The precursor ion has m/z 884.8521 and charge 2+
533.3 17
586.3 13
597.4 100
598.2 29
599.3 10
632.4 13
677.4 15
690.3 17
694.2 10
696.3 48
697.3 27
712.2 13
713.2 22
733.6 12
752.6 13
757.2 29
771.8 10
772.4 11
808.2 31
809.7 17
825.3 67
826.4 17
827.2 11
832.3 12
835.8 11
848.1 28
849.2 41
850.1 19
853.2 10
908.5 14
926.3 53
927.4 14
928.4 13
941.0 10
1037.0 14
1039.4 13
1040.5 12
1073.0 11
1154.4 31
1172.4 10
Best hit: EQNY(+79.97)DLTEVSESM(+15.99)K - fairly high, 90%
Theoretical neutral mass: 1767.6910 Da
Error: -0.8 ppm
Matched intensity: 51%
Bonds covered: 6 of 13
Species: Homo sapiens
Measured neutral mass: 1767.690 Da
Stretches of unproven order: E1-Y4, S10-K14
Marked peaks: 597.4 = y5, 825.3 = y7, 926.3 = y8, 696.3 = y6, 1154.4 = y10, 598.2 = y5+i, 697.3 = y6+i, 713.2 = b5-17, 826.4 = y7+i, 927.4 = y8+i, 1039.4 = y9, 712.2 = b5-18, 1172.4 = b9

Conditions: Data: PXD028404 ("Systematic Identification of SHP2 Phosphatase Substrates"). Origin (species): Homo sapiens. The study identifies direct substrates of the tyrosine phosphatase SHP2 (PTPN11) by combining three phosphoproteomic experiments in SHP2-knockout HEK293 cells re-expressing wild-type or substrate-trapping (C459S/D425A) SHP2 after EGF stimulation. The experiments are pull-down of the trapping mutant complex, global phosphotyrosine profiling, and an in vitro dephosphorylation assay of vanadate-released trapped substrates. DOK1 pull-downs were used for validation. The sample: strain: HEK293 SHP2 knockout; material: cells; genotype: SHP2 C459S/D425A substrate-trapping mutant. The digest was prepared with trypsin. Spectra from LTQ Orbitrap Velos, fragmentation method CID. Fragment tolerance: 0.5 m/z.